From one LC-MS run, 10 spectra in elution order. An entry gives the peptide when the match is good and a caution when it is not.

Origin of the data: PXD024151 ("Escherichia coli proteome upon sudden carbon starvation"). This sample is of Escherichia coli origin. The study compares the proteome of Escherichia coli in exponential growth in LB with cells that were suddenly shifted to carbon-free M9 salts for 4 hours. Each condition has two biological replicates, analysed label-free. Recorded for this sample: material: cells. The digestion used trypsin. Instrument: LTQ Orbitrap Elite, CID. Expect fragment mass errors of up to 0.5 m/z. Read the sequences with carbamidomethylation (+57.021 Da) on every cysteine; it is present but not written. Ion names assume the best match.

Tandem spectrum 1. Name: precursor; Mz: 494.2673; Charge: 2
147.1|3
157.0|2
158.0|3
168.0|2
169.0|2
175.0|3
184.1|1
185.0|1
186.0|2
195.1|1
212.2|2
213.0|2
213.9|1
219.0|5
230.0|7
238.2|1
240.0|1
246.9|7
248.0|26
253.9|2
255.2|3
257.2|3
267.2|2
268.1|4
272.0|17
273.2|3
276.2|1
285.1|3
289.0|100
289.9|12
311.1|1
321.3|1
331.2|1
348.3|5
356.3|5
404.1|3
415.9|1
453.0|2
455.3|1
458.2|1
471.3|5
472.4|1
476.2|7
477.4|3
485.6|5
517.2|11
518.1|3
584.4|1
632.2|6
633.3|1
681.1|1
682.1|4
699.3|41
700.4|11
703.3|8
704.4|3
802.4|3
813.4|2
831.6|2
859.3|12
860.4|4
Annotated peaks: 175.0 is y1 +R; 289.0 is y2 +N; 404.1 is y3 +D; 517.2 is y4 +L; 632.2 is y5 +D; 703.3 is y6 +A; 802.4 is y7 +V; 859.3 is y8 +G; 285.1 is b3 +KGV; 356.3 is b4 +A; 471.3 is b5 +D; 699.3 is b7 +LD; 157.0 is y1-H2O; 272.0 is y2-NH3; 268.1 is b3-NH3; 682.1 is b7-NH3; 257.2 is a3; 472.4 is b5 isotope; 518.1 is y4 isotope; 633.3 is y5 isotope; 700.4 is b7 isotope; 704.4 is y6 isotope; 860.4 is y8 isotope
Interpretation: KGVADLDNR [firm, 99%]

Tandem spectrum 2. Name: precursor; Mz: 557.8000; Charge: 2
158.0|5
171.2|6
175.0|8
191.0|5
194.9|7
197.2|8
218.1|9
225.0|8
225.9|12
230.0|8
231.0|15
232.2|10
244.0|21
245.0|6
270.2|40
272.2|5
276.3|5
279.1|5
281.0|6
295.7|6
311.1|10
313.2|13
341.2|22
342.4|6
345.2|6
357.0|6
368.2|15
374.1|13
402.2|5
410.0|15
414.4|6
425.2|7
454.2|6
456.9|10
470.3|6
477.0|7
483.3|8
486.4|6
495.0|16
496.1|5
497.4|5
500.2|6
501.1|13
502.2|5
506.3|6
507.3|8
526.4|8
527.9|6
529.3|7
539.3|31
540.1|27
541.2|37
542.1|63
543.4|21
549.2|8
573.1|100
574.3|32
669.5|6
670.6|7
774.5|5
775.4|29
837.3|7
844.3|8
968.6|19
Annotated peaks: 175.0 is y1 +R; 501.1 is y5; 774.5 is y8 +DAS; 529.3 is y11++ +VIA; 270.2 is b3 +GVI; 341.2 is b4 +A; 158.0 is y1-NH3; 483.3 is y5-H2O; 313.2 is a4; 502.2 is y5 isotope
Interpretation: GVIADASTPAGR [good, 90%]

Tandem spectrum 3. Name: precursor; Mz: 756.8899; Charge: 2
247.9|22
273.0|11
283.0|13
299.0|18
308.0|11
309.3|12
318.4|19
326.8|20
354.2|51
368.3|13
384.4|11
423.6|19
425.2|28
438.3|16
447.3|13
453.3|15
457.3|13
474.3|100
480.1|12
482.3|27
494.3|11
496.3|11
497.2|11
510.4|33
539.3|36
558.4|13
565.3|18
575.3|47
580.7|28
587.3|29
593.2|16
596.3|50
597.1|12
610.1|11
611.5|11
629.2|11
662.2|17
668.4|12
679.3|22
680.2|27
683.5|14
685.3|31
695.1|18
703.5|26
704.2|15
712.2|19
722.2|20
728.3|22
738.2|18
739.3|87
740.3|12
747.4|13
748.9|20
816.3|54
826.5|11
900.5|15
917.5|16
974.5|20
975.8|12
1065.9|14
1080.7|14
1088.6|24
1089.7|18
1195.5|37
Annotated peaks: 447.3 is y4; 575.3 is y5 +Q; 703.5 is y6 +K; 816.3 is y7 +L; 917.5 is y8 +T; 974.5 is y9 +G; 1088.6 is y10 +N; 354.2 is b3 +(-17.03)-QEL; 425.2 is b4 +A; 539.3 is b5 +N; 596.3 is b6 +G; 1195.5 is b11; 900.5 is y8-NH3; 679.3 is b7-H2O; 680.2 is b7-NH3; 597.1 is b6 isotope; 1089.7 is y10 isotope
Interpretation: (-17.03)-QELANGTLKQENGK [firm, 99%]

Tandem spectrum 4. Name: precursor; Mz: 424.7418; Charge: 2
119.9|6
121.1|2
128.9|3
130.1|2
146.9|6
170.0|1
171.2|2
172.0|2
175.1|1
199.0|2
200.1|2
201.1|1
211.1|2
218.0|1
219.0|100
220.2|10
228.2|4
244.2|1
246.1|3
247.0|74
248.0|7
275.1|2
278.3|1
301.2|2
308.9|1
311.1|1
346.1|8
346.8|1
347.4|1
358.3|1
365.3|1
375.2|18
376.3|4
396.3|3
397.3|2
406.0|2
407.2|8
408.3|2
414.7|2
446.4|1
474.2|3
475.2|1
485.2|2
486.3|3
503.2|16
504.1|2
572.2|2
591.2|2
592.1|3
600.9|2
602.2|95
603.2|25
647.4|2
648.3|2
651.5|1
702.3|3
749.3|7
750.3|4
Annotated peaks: 146.9 is y1 +K; 503.2 is y4 +QPM; 602.2 is y5 +V; 749.3 is y6 +F; 247.0 is b2 +VF; 346.1 is b3 +V; 474.2 is b4 +Q; 702.3 is b6 +PM; 485.2 is y4-H2O; 219.0 is a2; 375.2 is y3 or y6++; 119.9 is imm(F); 475.2 is b4 isotope; 504.1 is y4 isotope; 603.2 is y5 isotope; 750.3 is y6 isotope
Interpretation: VFVQPMK [firm, 99%]

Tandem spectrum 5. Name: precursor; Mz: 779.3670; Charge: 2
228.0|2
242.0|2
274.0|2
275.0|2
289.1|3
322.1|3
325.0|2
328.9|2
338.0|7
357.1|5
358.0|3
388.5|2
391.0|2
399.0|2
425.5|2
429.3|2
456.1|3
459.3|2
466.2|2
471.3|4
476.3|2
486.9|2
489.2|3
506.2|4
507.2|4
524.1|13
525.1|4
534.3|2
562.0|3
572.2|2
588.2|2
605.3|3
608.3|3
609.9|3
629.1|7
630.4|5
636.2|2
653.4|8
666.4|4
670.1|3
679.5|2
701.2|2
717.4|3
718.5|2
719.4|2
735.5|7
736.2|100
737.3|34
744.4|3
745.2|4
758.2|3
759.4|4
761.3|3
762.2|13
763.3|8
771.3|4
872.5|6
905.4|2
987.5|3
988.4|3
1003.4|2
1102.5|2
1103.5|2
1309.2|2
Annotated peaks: 338.0 is y2 +YR; 466.2 is y3 +K; 629.1 is y4 +Y; 758.2 is y5 +E; 608.3 is y9++; 228.0 is b2 +NL; 325.0 is b3-H2O; 670.1 is b6-NH3
Interpretation: NLDNDDIEYKYR [good, 90%]

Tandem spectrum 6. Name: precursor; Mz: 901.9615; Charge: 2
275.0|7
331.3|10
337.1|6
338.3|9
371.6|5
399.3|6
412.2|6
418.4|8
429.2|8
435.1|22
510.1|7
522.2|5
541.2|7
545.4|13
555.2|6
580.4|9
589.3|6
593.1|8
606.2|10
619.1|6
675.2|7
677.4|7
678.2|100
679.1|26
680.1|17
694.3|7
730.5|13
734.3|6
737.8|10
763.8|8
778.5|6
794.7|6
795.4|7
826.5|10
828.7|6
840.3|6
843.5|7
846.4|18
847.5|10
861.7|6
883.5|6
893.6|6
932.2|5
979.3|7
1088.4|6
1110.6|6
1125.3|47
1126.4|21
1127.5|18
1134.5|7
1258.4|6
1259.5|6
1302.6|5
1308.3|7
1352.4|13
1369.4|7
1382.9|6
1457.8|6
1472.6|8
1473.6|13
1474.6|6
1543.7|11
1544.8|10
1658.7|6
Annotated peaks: 331.3 is y3 +ALK; 545.4 is y5 +VD; 843.5 is y8 +QGI; 1125.3 is y11 +PAN; 435.1 is b3 +RYD; 678.2 is b5 +QD; 846.4 is b7 +PA; 1088.4 is b9 +NQ; 1258.4 is b11 +GI; 1472.6 is b13 +VD; 1543.7 is b14 +A; 429.2 is y4-NH3; 826.5 is y8-NH3; 418.4 is b3-NH3; 679.1 is b5 isotope; 847.5 is b7 isotope; 1126.4 is y11 isotope; 1259.5 is b11 isotope; 1544.8 is b14 isotope
Interpretation: RYDQDPANQGIVDALK [firm, 99%]

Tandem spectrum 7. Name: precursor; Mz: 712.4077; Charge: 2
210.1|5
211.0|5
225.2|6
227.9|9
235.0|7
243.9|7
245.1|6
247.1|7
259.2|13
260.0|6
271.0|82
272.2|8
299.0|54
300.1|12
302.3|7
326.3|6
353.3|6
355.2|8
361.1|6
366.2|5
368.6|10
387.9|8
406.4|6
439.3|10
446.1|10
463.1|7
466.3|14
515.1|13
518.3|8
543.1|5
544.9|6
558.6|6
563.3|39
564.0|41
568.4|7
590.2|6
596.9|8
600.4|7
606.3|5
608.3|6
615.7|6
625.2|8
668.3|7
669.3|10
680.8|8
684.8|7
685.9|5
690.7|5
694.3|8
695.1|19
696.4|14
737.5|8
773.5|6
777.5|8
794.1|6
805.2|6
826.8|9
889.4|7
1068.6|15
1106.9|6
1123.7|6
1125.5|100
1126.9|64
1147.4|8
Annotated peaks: 777.5 is y6; 466.3 is y8++ +GP; 515.1 is y9++ +P; 1125.5 is y10 +P; 563.3 is y10++; 299.0 is b4; 889.4 is b10-H2O; 1147.4 is b12-NH3; 271.0 is a4
Interpretation: AAGVPPGPLFQELK [good, 90%]

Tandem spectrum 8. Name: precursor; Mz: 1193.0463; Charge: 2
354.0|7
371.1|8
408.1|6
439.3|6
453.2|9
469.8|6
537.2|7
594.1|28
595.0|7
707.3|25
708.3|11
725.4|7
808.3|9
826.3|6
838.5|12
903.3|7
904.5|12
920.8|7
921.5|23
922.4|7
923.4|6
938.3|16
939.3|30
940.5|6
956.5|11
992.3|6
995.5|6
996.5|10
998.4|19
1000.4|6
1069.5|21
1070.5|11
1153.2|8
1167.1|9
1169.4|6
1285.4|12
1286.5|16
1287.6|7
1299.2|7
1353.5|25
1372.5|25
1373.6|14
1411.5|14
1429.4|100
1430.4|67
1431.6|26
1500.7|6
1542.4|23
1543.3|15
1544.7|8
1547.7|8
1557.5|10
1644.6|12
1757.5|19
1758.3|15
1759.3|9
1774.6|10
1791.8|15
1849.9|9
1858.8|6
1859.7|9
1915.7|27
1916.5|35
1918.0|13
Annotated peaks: 537.2 is y5; 594.1 is y6 +G; 707.3 is y7 +L; 838.5 is y8 +M; 998.4 is y9 +C; 1069.5 is y10 +A; 1285.4 is y12 +SE; 1372.5 is y13 +S; 1429.4 is y14 +G; 1542.4 is y15 +I; 1757.5 is y17 +NT; 1858.8 is y18 +T; 1915.7 is y19 +G; 371.1 is b4; 956.5 is b10; 1547.7 is b16; 1791.8 is b18 +ML; 1411.5 is y14-H2O; 920.8 is y18-H2O++; 354.0 is b4-NH3; 453.2 is b5-NH3; 725.4 is b8-NH3; 826.3 is b9-NH3; 938.3 is b10-H2O; 939.3 is b10-NH3; 995.5 is b11-H2O; 996.5 is b11-NH3; 1169.4 is b13-H2O; 1774.6 is b18-NH3; 595.0 is y6 isotope; 708.3 is y7 isotope; 940.5 is b10-NH3 isotope; 1070.5 is y10 isotope; 1373.6 is y13 isotope; 1430.4 is y14 isotope; 1543.3 is y15 isotope; 1758.3 is y17 isotope
Interpretation: NGQAVGTNTIGSSEACMLGGMAMK [firm, 99%]

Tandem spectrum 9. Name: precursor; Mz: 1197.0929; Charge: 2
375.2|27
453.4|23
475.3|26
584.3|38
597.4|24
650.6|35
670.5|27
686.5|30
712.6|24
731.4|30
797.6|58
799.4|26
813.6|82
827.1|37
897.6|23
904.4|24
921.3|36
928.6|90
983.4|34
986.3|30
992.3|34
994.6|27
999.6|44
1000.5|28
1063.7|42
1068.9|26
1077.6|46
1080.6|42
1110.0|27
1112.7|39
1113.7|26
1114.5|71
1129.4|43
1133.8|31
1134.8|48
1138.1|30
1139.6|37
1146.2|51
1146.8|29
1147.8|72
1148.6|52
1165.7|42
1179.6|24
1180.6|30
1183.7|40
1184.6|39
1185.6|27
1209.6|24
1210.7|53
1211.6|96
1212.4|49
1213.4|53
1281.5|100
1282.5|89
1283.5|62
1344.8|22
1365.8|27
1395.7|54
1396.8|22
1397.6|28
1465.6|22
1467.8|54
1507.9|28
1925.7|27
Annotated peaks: 1210.7 is y10; 1281.5 is y11 +A; 1465.6 is y13 +AI; 928.6 is b10; 999.6 is b11 +A; 1112.7 is b12 +I; 1183.7 is b13 +A; 1165.7 is b13-H2O; 1000.5 is b11 isotope; 1282.5 is y11 isotope
Interpretation: ELAGVAGCAVAIAPPEM(+15.99)YIDMAK [tentative, 45%]; alternatively ELAGVAGCAVAIAPPEMYIDM(+15.99)AK [speculative, 15%]
The doubt is over which residue is modified.

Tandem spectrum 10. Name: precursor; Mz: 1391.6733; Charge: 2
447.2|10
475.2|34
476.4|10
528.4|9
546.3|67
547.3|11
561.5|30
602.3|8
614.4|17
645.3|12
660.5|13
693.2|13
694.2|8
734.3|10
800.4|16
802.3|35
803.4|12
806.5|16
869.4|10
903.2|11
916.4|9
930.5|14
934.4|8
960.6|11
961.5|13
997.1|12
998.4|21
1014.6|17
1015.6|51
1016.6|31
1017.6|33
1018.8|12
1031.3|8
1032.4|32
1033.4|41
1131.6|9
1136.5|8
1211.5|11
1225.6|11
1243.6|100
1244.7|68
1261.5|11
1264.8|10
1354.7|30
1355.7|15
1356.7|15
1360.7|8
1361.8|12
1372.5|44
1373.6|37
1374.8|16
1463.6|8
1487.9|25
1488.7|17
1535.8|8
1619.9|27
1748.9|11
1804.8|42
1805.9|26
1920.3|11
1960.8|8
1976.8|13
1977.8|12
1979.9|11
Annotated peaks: 561.5 is y5; 802.3 is y8 +GAI; 930.5 is y9 +K; 1017.6 is y10 +S; 1243.6 is y12 +PE; 1372.5 is y13 +E; 1487.9 is y14 +D; 1804.8 is y17 +GEM; 903.2 is y17++; 1976.8 is y19 +GD; 475.2 is b4; 546.3 is b5 +A; 693.2 is b6 +F; 806.5 is b7 +L; 528.4 is b5-H2O; 961.5 is b9-NH3; 447.2 is a4; 1136.5 is a11; 960.6 is y18++ or b9-H2O; 547.3 is b5 isotope; 803.4 is y8 isotope; 1018.8 is y10 isotope; 1244.7 is y12 isotope; 1373.6 is y13 isotope; 1805.9 is y17 isotope; 1977.8 is y19 isotope
Interpretation: (-17.03)-QTVYAFLGDGEMDEPESKGAITIATR [firm, 99%]